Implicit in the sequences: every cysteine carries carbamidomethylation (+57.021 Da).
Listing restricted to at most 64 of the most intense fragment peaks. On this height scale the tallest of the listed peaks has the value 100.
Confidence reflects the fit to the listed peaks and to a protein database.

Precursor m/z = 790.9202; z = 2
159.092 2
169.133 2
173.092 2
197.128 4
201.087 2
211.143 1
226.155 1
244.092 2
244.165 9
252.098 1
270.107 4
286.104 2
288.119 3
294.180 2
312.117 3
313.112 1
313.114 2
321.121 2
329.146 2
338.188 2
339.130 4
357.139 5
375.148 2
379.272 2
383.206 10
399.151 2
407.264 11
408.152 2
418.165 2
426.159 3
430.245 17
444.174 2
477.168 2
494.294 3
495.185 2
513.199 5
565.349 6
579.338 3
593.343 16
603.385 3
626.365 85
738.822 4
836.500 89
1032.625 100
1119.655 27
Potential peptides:
#1 EASSSSPVPIPVWPK, firm, 99%
Calculated monoisotopic mass: 1579.8246 Da; Precursor mass error: +0.8 ppm; Intensity explained: 88%; Bonds covered: 9 of 14; Precursor neutral mass: 1579.826 Da; Cleavage: one end was not made by the enzyme
Peak labels: 159.092 is immonium W, 169.133 is PV-CO internal, 173.092 is a2, 197.128 is PV internal, 201.087 is b2, 211.143 is PI internal, 226.155 is y2-H2O, 244.165 is y2, 270.107 is b3-H2O, 288.119 is b3, 294.180 is PVP internal, 357.139 is b4-H2O, 375.148 is b4, 383.206 is PVW internal, 407.264 is PVPI internal, 430.245 is y3, 444.174 is b5-H2O, 593.343 is PIPVW internal, 603.385 is PVPIPV internal, 626.365 is y5, 836.500 is y7, 1032.625 is y9, 1119.655 is y10

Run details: The origin of the sample is Chlamydomonas reinhardtii. Proteins were digested with trypsin. Instrument | Q Exactive HF.